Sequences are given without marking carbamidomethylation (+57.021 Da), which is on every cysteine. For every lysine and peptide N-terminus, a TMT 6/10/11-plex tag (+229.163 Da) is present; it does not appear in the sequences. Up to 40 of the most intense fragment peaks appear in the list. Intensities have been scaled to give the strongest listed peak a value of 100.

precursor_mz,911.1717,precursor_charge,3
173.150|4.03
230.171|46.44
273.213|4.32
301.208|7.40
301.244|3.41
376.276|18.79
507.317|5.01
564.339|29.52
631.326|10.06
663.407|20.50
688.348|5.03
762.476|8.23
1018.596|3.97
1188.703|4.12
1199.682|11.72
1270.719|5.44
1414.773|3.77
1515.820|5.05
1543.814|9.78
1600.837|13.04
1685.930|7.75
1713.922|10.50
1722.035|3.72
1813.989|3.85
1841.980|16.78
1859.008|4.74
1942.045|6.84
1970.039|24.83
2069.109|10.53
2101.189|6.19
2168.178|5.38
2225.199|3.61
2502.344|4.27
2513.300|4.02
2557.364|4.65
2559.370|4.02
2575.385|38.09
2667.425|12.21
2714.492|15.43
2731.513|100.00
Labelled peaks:
230.17  cleaved tag
273.21  a1
301.21  b1
376.28  y1
507.32  y2
564.34  y3
631.33  b5
663.41  y4
688.35  b6
762.48  y5
1018.60  y7
1188.70  y9
1199.68  b9
1270.72  b10
1414.77  b12
1515.82  y13-NH3
1543.81  b13
1600.84  b14
1685.93  a15
1713.92  b15
1813.99  a16
1841.98  b16
1942.05  a17
1970.04  b17
2069.11  b18
2101.19  y17
2168.18  b19
2225.20  b20
2731.51  prec
Peptide call: AGSGEGPGKAGSEGLQQVVGMK
Estimated confidence: 99%
Alternatives: none close
PTMs: only the fixed ones; Formula: C108[13C]12H202N29[15N]3O37S; Precursor error: -0.4 ppm; Matched intensity: 81%; Backbone bonds with an ion: 15 of 21; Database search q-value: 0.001; From protein: Immunity-related GTPase family Q protein (IRGQ, Q8WZA9); Taxon: Homo sapiens; Precursor neutral mass: 2730.493 Da; Order not shown by the fragments: G2-E5, P7-K9, G11-S12

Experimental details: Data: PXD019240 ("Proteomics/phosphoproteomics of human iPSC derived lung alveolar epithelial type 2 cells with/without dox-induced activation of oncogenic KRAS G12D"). Organism: Homo sapiens. Experimental condition: strain: iPSC line with NKX2-1 GFP and SFTPC tdTomato reporters; material: iPSC-derived alveolar epithelial type 2 cells; genotype: doxycycline-inducible KRAS G12D in AAVS1; extract: whole proteome; tmt mix: doxycycline vs vehicle. Peptides were generated by digestion with trypsin. Instrument: Q Exactive HF-X. Where isotope peaks gave a fragment's charge, it was converted to its singly charged m/z.